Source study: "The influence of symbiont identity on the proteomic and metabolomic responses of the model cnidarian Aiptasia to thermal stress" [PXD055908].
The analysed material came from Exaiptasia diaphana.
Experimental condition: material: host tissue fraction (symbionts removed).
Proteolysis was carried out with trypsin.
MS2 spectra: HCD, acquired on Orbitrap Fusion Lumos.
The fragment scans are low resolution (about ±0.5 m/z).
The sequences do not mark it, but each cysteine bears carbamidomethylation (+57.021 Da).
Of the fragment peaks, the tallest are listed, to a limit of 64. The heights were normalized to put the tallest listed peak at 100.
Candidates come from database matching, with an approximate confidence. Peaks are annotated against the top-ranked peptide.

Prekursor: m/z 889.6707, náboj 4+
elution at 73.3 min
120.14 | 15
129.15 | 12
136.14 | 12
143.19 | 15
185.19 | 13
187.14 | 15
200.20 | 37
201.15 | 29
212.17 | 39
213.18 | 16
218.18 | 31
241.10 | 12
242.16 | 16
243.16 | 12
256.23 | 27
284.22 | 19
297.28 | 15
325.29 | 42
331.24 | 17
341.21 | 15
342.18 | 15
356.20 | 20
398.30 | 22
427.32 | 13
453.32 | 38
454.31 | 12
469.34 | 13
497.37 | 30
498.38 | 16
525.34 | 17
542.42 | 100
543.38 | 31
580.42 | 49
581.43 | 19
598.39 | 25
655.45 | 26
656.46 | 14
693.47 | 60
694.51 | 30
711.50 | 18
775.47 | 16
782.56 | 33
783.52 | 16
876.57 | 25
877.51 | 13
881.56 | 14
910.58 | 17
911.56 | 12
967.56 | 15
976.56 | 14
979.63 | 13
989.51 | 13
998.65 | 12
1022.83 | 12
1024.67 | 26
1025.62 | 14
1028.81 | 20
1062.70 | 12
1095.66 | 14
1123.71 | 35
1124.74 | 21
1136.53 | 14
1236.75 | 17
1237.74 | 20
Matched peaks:
* 775.47 = y6
* 989.51 = y8
* 1136.53 = y9
* 1237.74 = y10
* 998.65 = y16++
* 1062.70 = y17++
* 1028.81 = y27+++
* 129.15 = y1-H2O
* 341.21 = y3-NH3
* 469.34 = y4-NH3
* 241.10 = b2-H2O
* 356.20 = b3-H2O
* 876.57 = y7 or y21+++
* 120.14 = immonium F
* 136.14 = immonium Y
Proposed peptide: EEDVGTGAGLFEINKFGDEYFTFITECKNPK, probability 90%
Mods: only the fixed ones
Precursor mass error: -0.4 ppm
Explained intensity: 17%
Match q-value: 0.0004
Protein: T-complex protein 1 subunit gamma (A0A913YNL1)
Protein's organism: Exaiptasia diaphana